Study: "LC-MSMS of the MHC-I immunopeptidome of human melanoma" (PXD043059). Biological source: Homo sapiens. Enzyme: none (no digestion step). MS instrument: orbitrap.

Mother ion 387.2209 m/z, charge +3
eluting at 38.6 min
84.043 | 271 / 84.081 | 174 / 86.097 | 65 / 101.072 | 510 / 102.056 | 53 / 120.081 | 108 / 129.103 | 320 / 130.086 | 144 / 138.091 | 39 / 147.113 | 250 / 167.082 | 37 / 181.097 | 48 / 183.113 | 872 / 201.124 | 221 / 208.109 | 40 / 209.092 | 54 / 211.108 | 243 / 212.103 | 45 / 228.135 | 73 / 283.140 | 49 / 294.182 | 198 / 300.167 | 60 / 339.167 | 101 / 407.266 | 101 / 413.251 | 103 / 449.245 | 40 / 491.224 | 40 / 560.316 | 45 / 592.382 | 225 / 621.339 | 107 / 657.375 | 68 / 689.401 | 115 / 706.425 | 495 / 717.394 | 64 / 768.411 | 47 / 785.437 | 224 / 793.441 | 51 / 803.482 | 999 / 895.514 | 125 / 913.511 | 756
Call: EVQPNGKIFK
Reliability: 99%
Competing matches: none found
PTMs: none
Formula: C53H86N14O15
Error: +1.0 ppm
Bond coverage: 6 of 9
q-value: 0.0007
Source protein: Fatty acid CoA ligase Acsl3 (ACSL3, O95573)
Protein positions: 116-125
Organism: Homo sapiens
Neutral mass: 1158.641 Da
Ion assignments:
mz,ion
84.081,Imm-K-NH3
86.097,Imm-L/I
101.072,Imm-Q
102.056,a(1)
120.081,Imm-F
129.103,y(1)-H2O
130.086,y(1)-NH3
147.113,y(1)
201.124,a(2)
211.108,b(2)-H2O
212.103,int PN
228.135,int VQ
294.182,y(2)
300.167,int NGK
339.167,b(3)-H2O
407.266,y(3)
413.251,int NGKI
592.382,y(5)
657.375,int PNGKIF
689.401,y(6)-NH3
706.425,y(6)
803.482,y(7)